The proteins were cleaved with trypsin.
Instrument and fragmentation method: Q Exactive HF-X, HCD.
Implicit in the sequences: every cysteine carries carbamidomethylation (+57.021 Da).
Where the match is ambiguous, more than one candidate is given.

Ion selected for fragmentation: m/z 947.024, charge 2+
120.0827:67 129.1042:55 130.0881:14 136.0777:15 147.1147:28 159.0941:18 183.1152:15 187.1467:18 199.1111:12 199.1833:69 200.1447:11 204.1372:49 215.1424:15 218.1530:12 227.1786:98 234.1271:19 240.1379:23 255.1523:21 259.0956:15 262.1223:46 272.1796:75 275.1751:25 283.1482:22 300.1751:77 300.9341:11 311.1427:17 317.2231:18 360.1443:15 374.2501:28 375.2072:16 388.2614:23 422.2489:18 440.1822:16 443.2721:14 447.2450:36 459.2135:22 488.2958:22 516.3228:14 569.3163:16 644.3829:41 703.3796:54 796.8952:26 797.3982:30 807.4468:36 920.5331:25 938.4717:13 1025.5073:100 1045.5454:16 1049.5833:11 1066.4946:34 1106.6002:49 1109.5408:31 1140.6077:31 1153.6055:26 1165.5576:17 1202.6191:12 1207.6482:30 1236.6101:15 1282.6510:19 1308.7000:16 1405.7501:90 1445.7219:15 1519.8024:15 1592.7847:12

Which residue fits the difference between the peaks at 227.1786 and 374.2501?
Measured gap 147.0715 versus residue mass 147.0684: a match to phenylalanine (F).

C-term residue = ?
K, that is, lysine.

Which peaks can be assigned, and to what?
| m/z | ion |
|---|---|
| 147.1147 | y1 +K |
| 204.1372 | y2 +G |
| 317.2231 | y3 +I |
| 388.2614 | y4 +A |
| 516.3228 | y5 +Q |
| 644.3829 | y7 +GA |
| 807.4468 | y8 +Y |
| 920.5331 | y9 +L |
| 1049.5833 | y10 +E |
| 1106.6002 | y11 +G |
| 1207.6482 | y12 +T |
| 1308.7000 | y13 +T |
| 1405.7501 | y14 +P |
| 703.3796 | y14^2 |
| 1519.8024 | y15 +N |
| 227.1786 | b2 +LL |
| 374.2501 | b3 +F |
| 488.2958 | b4 +N |
| 129.1042 | y1-H2O |
| 130.0881 | y1-NH3 |
| 199.1833 | a2 |
| 199.1111 | int. PT |
| 234.1271 | int. FN-CO |
| 262.1223 | int. FN |
| 375.2072 | int. LFN |
| 120.0827 | immonium F |
| 136.0777 | immonium Y |

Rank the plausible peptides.
LLFNPTTGELYGAQAIGK, 0.99

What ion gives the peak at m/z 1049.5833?
m/z 1049.5833 is y10: the last 10 residues (ELYGAQAIGK), charge 1+.

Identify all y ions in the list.
y1, y2, y3, y4, y5, y7, y8, y9, y10, y11, y12, y13, y14 and y15.

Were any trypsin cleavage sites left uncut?
None were missed.

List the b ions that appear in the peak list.
b2, b3 and b4.